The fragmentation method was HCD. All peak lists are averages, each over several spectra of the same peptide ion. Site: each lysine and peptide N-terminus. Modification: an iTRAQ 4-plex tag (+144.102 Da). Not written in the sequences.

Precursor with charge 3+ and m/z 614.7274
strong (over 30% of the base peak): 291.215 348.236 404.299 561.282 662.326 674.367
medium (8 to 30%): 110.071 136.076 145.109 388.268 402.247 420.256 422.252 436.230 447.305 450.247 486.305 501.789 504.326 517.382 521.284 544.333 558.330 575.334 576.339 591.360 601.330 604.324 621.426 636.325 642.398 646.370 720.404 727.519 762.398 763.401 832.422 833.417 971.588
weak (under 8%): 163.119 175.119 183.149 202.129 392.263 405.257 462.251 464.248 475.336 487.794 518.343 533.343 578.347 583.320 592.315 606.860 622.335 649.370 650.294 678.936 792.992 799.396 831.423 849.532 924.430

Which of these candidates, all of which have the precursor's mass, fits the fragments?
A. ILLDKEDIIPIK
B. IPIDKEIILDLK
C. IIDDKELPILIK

Answer: C, IIDDKELPILIK.

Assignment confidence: very strong
What each peak is:
145.109  intact tag
291.215  y(1)
404.299  y(2)
486.305  b(3)
501.789  b(6)^2
517.382  y(3)
558.330  b(7)^2
583.320  b(4)-H2O
601.330  b(4)
606.860  b(8)^2
621.426  y(8)^2
678.936  y(9)^2
727.519  y(5)
792.992  y(11)^2